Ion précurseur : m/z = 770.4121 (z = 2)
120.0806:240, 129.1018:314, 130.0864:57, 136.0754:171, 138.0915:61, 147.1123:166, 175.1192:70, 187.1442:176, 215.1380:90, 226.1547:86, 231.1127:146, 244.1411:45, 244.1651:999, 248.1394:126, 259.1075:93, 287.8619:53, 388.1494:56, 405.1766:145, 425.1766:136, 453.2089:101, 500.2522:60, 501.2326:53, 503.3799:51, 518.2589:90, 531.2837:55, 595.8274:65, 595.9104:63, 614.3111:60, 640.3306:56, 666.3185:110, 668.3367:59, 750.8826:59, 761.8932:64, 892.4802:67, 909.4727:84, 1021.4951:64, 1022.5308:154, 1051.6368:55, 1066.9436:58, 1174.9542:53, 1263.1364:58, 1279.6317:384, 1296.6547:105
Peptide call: QFELIQLHATDPK
Confidence: 99%
Other contenders: nothing close
Molecular formula: C70H110N18O21; Mass error: +0.2 ppm; Matched intensity: 64%; Protein: Unsaturated rhamnogalacturonyl hydrolase (SAMN05444388_1075, A0A1M5QFC4); Location: 204-216; Neutral mass: 1538.810 Da
Annotated peaks: 120.0806 imm F; 129.1018 y1-H2O; 130.0864 y1-NH3; 147.1123 y1; 226.1547 y2-H2O; 244.1651 y2; 248.1394 a2; 259.1075 b2-NH3; 388.1494 b3-NH3; 405.1766 b3; 425.1766 internal HATD; 500.2522 b4-H2O; 501.2326 b4-NH3; 518.2589 b4; 614.3111 b5-NH3; 668.3367 y6; 761.8932 precursor-NH3++; 909.4727 y8; 1279.6317 b11-NH3; 1296.6547 b11

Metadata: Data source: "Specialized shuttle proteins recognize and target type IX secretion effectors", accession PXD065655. This sample is of Flavobacterium johnsoniae origin. Sample conditions: strain: CJ1827 (streptomycin-resistant derivative of ATCC 17061); material: cell lysate; medium: Casitone Yeast Extract (CYE); extract: anti-GFP co-immunoprecipitation after DSSO cross-linking. Protease for the digest: trypsin. The instrument in this experiment was Q Exactive Plus. Fragment m/z values are singly charged equivalents where a charge could be assigned, and as recorded otherwise.